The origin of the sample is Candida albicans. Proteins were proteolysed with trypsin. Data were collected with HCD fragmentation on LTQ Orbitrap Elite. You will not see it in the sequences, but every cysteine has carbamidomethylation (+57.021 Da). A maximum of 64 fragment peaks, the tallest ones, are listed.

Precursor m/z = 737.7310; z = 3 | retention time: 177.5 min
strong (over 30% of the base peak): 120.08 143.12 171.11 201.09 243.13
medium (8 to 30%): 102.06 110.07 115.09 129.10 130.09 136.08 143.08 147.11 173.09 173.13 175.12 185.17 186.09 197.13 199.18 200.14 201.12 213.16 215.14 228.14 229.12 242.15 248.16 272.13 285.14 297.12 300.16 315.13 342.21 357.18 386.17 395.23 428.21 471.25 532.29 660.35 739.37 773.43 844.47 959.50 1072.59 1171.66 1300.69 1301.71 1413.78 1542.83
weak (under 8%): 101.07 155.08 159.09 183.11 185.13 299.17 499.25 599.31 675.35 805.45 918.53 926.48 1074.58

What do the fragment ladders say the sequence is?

The precursor sits at m/z 737.7310 with charge 3+, so the neutral mass is 2210.171 Da.

Starting from water plus a proton (19.018), the y series reads from the C-terminus:
y1 147.11: +128.09 = K
y2 248.16: +101.05 = T
y3 395.23: +147.07 = F
y4 532.29: +137.06 = H
y5 660.35: +128.06 = Q
y6 773.43: +113.08 = L/I
y7 844.47: +71.04 = A
y8 959.50: +115.03 = D
y9 1072.59: +113.09 = L/I
y10 1171.66: +99.07 = V
y11 1300.69: +129.03 = E
y12 1413.78: +113.09 = L/I
y13 1542.83: +129.05 = E
Spacing between the final y ion and MH+: 668.35 = a stretch of undetermined residues

Stepping through the b ions from the N-terminus, beginning from a proton (1.007):
b2 171.11: +170.10 = a gap that could be A + V, or G + L/I
b3 242.15: +71.04 = A

Given the precursor mass, the b ion at 242.15 and the y ion at 1542.83 break bonds that are 427.21 apart: a stretch of undetermined residues

So far the sequence reads [170.10 Da]A[427.21 Da]ELEVLDALQHFTK, with masses in place of the unread parts. I and L are not distinguished.

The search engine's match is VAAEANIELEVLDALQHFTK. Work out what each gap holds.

170.10 = VA (calculated 170.106)
427.21 = EANI (calculated 427.207)
Peptide mass: 2210.158 Da (calculated).

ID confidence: 99%
Fragment annotation: imm. Q at 101.07, imm. E at 102.06, imm. H at 110.07, internal AA-CO at 115.09, imm. F at 120.08, y1-H2O at 129.10, y1-NH3 at 130.09, internal AA at 143.08, a2 at 143.12, y1 at 147.11, b2 at 171.11, internal AE-CO at 173.09, internal AL at 185.13, internal VL-CO at 185.17, internal AN at 186.09, internal NI-CO at 200.14, internal AE at 201.09, internal EV-CO at 201.12, internal VL at 213.16, internal IE-CO at 215.14, internal NI at 228.14, internal EV at 229.12, b3 at 242.15, internal IE at 243.13, y2 at 248.16, internal AAE at 272.13, internal HF at 285.14, internal EAN-H2O at 297.12, internal ANI at 299.17, internal LDA at 300.16, internal EAN at 315.13, internal LEV at 342.21, internal NIE at 357.18, internal AEAN at 386.17, y3 at 395.23, internal EANI at 428.21, y8-H2O++ at 471.25, y4 at 532.29, y5 at 660.35, y6 at 773.43, y7 at 844.47, y8 at 959.50, y9 at 1072.59, y10 at 1171.66, y11 at 1300.69, y11 13C at 1301.71, y12 at 1413.78, y13 at 1542.83